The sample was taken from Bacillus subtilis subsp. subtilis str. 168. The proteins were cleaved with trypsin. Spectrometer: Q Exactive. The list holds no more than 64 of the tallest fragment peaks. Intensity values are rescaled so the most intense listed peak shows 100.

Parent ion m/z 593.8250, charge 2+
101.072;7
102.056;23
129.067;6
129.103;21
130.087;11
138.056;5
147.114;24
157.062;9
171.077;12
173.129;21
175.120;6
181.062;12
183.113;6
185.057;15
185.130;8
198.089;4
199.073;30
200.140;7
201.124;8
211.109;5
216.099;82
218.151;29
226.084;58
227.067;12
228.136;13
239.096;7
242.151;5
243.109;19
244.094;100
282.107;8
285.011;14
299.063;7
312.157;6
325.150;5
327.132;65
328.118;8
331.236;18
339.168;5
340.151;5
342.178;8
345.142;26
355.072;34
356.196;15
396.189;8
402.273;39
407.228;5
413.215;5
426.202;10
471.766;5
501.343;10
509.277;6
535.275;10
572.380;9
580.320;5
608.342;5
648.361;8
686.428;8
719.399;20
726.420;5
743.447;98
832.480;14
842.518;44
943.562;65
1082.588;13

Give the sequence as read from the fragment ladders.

The precursor at m/z 593.8250, charge 2+, has a neutral mass of 1185.635 Da.

y ions, from the C-terminus, starting at water plus a proton (19.018):
y1 147.114: +128.096 = K
y2 218.151: +71.037 = A
y3 331.236: +113.085 = L/I
y4 402.273: +71.037 = A
y5 501.343: +99.070 = V
y6 572.380: +71.037 = A
y7 686.428: +114.048 = N
y8 743.447: +57.019 = G
y9 842.518: +99.071 = V
y10 943.562: +101.044 = T
Beyond the last y ion, up to the whole peptide (MH+): 243.08 = a mass that would fit D + Q, or E + N

The b ladder begins at 1.007 (a proton) and is read from the N-terminus:
b2 244.094: +243.087 = a mass that would fit D + Q, or E + N, or G + W
b3 345.142: +101.048 = T

The steps fix [243.087]TVGNAVALAK, where a mass stands for residues that they leave open. I and L are not distinguished.

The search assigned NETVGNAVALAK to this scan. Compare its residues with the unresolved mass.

NE weighs 243.086, for the gap of 243.087.
The peptide's calculated mass is 1185.635 Da.

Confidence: 99%
Assignments:
ion	m/z
immonium E	102.06
y1-H2O	129.10
y1-NH3	130.09
y1	147.11
int. AL	185.13
y2-H2O	200.14
y2-NH3	201.12
a2	216.10
y2	218.15
b2-H2O	226.08
b2-NH3	227.07
int. AVA	242.15
int. GNA	243.11
b2	244.09
b3-H2O	327.13
b3-NH3	328.12
y3	331.24
int. VGNA	342.18
b3	345.14
int. NAVA	356.20
y4	402.27
b4-H2O	426.20
y5	501.34
y6	572.38
y7	686.43
y8-NH3	726.42
y8	743.45
y9	842.52
y10	943.56